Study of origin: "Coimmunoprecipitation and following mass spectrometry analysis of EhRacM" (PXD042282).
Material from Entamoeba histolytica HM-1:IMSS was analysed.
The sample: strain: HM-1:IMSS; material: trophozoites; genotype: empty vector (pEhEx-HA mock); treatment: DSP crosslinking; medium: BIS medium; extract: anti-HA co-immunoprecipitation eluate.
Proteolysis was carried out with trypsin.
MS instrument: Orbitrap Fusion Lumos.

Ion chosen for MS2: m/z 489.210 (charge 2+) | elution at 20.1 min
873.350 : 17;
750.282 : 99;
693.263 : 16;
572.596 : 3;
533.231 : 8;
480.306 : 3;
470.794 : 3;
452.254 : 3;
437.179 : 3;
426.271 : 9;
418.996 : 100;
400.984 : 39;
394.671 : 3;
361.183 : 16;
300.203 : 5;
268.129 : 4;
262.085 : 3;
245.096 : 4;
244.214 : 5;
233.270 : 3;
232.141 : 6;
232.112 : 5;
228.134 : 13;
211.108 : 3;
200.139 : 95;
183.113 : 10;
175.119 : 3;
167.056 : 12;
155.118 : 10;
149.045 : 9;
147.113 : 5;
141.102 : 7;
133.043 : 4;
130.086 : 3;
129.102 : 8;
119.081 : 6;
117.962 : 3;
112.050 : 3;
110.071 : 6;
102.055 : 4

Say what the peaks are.
102.055 (Imm-E); 133.043 (Imm-C(cam)); 175.119 (y1); 200.139 (a2); 211.108 (b2-NH3); 228.134 (b2); 232.141 (y2); 268.129 (b3-NH3); 361.183 (y3); 533.231 (y5); 693.263 (y6); 750.282 (y7)

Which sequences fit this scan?
NIGC(+57.02)GDEGR - high, 99%

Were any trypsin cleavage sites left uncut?
Zero.

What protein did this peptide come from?
Uncharacterized protein (EHI_066300, C4MBC6), residues 42 to 50.

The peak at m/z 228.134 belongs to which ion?
Peak at m/z 228.134, assigned b2: the first 2 residues (NI), charge 1+.